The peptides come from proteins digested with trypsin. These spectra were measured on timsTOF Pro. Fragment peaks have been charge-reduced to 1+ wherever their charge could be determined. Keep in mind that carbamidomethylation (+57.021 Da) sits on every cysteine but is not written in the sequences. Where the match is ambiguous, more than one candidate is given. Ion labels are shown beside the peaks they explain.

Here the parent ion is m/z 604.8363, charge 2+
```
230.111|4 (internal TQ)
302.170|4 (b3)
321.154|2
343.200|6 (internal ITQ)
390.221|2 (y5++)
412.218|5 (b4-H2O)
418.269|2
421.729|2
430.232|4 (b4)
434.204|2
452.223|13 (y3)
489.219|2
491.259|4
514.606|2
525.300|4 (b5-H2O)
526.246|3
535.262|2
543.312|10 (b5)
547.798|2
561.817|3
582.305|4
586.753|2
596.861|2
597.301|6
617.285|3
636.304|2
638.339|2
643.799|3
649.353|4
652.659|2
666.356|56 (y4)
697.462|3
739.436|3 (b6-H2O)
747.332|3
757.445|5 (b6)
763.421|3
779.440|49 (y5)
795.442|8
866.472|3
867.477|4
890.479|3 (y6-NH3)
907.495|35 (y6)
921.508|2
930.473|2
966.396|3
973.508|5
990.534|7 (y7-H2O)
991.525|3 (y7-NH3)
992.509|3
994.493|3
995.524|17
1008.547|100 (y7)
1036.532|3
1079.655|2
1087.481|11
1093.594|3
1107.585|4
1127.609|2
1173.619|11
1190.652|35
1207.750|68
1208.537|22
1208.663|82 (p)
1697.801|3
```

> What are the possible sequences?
{"SITQIK(hib)YNR": "90%"}

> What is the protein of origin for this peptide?
Eukaryotic translation initiation factor 3 subunit I (Eif3i, Q9QZD9), residues 12 to 20.